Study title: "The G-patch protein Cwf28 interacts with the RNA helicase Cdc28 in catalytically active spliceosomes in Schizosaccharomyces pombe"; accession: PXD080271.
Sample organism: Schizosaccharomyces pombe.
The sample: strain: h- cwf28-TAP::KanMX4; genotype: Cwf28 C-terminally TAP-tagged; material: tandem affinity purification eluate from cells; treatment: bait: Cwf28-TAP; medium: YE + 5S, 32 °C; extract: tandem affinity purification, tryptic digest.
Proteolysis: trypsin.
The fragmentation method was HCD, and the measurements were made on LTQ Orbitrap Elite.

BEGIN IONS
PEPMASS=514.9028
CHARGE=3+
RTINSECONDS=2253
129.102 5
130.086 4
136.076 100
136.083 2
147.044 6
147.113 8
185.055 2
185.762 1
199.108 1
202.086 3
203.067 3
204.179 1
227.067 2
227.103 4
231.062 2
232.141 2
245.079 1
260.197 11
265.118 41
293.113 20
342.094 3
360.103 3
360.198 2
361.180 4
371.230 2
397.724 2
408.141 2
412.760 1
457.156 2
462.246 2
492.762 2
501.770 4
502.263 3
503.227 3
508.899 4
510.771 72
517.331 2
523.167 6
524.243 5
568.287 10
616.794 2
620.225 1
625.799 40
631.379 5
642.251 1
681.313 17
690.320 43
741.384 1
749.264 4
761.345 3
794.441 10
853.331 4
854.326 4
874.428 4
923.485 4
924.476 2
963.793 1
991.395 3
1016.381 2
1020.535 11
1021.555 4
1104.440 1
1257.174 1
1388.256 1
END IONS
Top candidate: YEDDPEYNKELK, 0.99
Formula: C68H99N15O26
Precursor mass error: -1.3 ppm
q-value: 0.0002
From protein: Pre-mRNA-splicing factor cwf26 (cwf26, O94417)
Protein positions: 219-230
Taxon: Schizosaccharomyces pombe
Order not shown by the fragments: K9-E10
Identified fragments:
- 147.113: y(1)
- 260.197: y(2)
- 517.331: y(4)
- 631.379: y(5)
- 794.441: y(6)
- 397.724: y(6)++
- 923.485: y(7)
- 462.246: y(7)++
- 1020.535: y(8)
- 510.771: y(8)++
- 568.287: y(9)++
- 625.799: y(10)++
- 690.320: y(11)++
- 293.113: b(2)
- 408.141: b(3)
- 523.167: b(4)
- 620.225: b(5)
- 749.264: b(6)
- 642.251: b(10)++
- 129.102: y(1)-H2O
- 130.086: y(1)-NH3
- 371.230: y(3)-H2O
- 501.770: y(8)-H2O++
- 502.263: y(8)-NH3++
- 616.794: y(10)-H2O++
- 681.313: y(11)-H2O++
- 265.118: a(2)
- 508.899: prec-H2O+++
- 199.108: int. PE-CO
- 203.067: int. DD-CO
- 227.067: int. ED-H2O
- 227.103: int. PE
- 231.062: int. DD
- 245.079: int. ED
- 342.094: int. EDD-H2O
- 360.103: int. EDD
- 457.156: int. EDDP
- 761.345: int. PEYNKE
- 136.076: imm Y